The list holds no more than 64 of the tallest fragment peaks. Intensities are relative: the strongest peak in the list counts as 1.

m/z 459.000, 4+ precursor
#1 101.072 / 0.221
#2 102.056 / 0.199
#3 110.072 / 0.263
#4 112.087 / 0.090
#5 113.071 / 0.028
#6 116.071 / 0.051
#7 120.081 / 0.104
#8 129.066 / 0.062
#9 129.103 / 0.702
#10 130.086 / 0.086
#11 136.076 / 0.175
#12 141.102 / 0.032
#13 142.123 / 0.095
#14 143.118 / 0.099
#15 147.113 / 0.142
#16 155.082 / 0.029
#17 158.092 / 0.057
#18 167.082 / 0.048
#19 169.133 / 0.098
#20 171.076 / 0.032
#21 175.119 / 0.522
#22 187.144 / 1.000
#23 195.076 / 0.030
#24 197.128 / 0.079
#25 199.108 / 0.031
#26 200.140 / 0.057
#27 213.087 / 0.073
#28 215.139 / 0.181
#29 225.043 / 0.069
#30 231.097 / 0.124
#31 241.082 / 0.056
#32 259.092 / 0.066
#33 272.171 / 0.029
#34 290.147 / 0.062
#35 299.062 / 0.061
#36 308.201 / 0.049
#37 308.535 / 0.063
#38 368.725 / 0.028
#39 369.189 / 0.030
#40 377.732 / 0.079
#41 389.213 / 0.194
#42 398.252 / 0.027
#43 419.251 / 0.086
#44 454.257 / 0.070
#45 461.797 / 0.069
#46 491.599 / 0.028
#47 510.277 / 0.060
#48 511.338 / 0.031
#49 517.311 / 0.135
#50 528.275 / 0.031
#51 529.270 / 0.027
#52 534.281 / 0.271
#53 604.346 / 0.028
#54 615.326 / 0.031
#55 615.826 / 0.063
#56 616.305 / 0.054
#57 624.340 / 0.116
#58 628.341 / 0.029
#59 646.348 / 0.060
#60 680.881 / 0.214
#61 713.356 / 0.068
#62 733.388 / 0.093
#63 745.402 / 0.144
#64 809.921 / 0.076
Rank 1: TIEELTRKESEKVDR, probability 99%
Molecular formula: C76H133N23O29 | Calculated monoisotopic mass: 1831.9640 Da | Share of listed intensity explained: 50% | Species: Homo sapiens | Measured neutral mass: 1831.971 Da
Fragment ions:
187.144 → a_2
175.119 → y_1
680.881 → y_11++
102.056 → imm. E
389.213 → y_3
215.139 → b_2
745.402 → y_12++
517.311 → y_4
231.097 → EE-CO internal
624.340 → y_10++
733.388 → y_6
112.087 → imm. R-NH3
197.128 → b_2-H2O
809.921 → y_13++
454.257 → y_11+++
259.092 → EE internal
615.826 → y_10-NH3++
290.147 → y_2
646.348 → y_5
158.092 → y_1-NH3
241.082 → EE-H2O internal
615.326 → y_10-H2O++
628.341 → y_5-H2O

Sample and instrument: The sample was taken from Homo sapiens. Experimental condition: material: peripheral blood mononuclear cells; treatment: untreated control; extract: cytoplasmic proteins; method: LC-MS/MS, Q Exactive. Enzymatic digestion was performed using trypsin. How were the ions fragmented? By HCD.